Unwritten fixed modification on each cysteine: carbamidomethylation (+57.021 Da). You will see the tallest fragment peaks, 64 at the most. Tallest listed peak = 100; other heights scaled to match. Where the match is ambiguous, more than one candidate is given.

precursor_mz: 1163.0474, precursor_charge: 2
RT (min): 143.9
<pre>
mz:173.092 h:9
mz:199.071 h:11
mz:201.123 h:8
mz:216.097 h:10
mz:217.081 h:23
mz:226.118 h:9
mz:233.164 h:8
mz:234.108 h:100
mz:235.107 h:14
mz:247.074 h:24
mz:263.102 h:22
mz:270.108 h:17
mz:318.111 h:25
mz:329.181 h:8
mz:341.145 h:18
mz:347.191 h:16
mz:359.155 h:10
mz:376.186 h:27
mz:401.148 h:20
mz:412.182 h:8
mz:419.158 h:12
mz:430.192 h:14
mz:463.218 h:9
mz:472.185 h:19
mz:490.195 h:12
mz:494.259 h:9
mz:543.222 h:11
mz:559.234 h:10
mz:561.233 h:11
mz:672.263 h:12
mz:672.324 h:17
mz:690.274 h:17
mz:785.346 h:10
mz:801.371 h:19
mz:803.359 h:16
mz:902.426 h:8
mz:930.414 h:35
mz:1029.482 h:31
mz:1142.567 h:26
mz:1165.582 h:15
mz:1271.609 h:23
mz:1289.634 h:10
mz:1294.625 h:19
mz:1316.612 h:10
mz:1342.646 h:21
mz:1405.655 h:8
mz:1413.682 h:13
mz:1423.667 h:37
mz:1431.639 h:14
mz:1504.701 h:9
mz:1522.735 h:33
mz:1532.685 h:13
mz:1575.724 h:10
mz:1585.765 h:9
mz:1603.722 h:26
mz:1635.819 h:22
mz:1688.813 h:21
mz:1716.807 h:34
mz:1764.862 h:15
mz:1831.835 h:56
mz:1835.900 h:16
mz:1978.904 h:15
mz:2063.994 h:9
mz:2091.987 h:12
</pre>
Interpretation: MDATAAELVEERDTALDFLSQ
Estimated probability: 0.99
Runners-up: none
Formula: C98H157N25O38S
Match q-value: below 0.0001
Source protein: Malate dehydrogenase (LOC127355049, A0A8C4E2L8)
Location: 331-351
Organism: Dicentrarchus labrax
Peak labels:
ion	m/z
int AT	173.092
int LS	201.123
y2-H2O+	216.097
y2-NH3+	217.081
y2+	234.108
int DF-CO	235.107
b2+	247.074
int DF	263.102
b3+	318.111
y3-H2O+	329.181
y3+	347.191
int DATA	359.155
int LDF	376.186
b4-H2O+	401.148
b4+	419.158
int DFLS	463.218
b5-H2O+	472.185
b5+	490.195
y4+	494.259
b6-H2O+	543.222
b6+	561.233
b7-H2O+	672.263
b7+	690.274
b8-H2O+	785.346
b8+	803.359
b9+	902.426
y10+	1165.582
y11+	1294.625
b12+	1316.612
y12-H2O+	1405.655
y12+	1423.667
b13+	1431.639
a14+	1504.701
y13+	1522.735
b14+	1532.685
a15+	1575.724
b15+	1603.722
y14+	1635.819
a16+	1688.813
b16+	1716.807
y15+	1764.862
b17+	1831.835
y16+	1835.900
b18+	1978.904
a19+	2063.994
b19+	2091.987

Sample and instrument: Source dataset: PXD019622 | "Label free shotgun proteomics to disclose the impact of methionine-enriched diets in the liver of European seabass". This sample is of Dicentrarchus labrax origin. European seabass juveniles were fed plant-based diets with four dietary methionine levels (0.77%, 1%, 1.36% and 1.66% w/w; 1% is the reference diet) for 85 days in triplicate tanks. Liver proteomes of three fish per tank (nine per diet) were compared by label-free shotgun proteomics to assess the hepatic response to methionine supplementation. Conditions of this sample: material: liver; time: 85 days of feeding. Proteolysis: trypsin. For these measurements the instrument was Q Exactive.